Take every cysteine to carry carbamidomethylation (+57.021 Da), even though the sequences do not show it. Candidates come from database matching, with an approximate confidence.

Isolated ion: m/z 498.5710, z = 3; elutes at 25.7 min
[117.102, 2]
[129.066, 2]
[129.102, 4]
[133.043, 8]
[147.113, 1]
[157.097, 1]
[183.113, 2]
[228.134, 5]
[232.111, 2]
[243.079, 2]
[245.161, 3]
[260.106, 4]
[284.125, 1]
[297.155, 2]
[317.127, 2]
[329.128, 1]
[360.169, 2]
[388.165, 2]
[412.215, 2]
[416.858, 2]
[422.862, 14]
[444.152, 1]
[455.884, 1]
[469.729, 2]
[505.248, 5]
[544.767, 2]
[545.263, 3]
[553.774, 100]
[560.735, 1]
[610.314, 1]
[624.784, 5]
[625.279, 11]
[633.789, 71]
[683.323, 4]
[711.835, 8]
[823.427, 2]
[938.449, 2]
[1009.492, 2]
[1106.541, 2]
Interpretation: AGVCPADNVRCFK
Match confidence: 99%
Competing matches: -
Elemental formula: C62H100N20O19S2 | Monoisotopic mass: 1492.6915 Da | Mass error: -0.2 ppm | Cleavages seen: 9 of 12 | Observed mass: 1492.691 Da | Order not shown by the fragments: N8-V9, R10-F12
Annotation: y9 2+ at 553.774 | y10 2+ at 633.789 | y10 3+ at 422.862 | y10-NH3 2+ at 625.279 | C(cam) immonium at 133.043 | y12 2+ at 711.835 | y8 2+ at 505.248 | b3 at 228.134 | y10-H2O 2+ at 624.784 | y1-H2O at 129.102 | y11 2+ at 683.323 | internal-VC at 260.106 | y9-NH3 2+ at 545.263 | b4 at 388.165 | y9 at 1106.541 | y6 2+ at 412.215 | a4 at 360.169 | y7 at 938.449 | internal-GVC at 317.127 | y6 at 823.427 | y8 at 1009.492 | y9-H2O 2+ at 544.767 | y7 2+ at 469.729 | b2 at 129.066 | internal-VC-CO at 232.111 | y11 3+ at 455.884 | y4 at 610.314 | internal-CPA at 329.128 | internal-GV at 157.097 | y1 at 147.113 | internal-PAD at 284.125 | internal-CPAD at 444.152

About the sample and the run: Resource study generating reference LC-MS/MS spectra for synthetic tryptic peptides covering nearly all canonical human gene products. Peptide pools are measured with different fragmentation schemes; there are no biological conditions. Conditions of this sample: run type: standard. The technique used to fragment the peptides was HCD. No biological sample was used; the peptides were synthesised.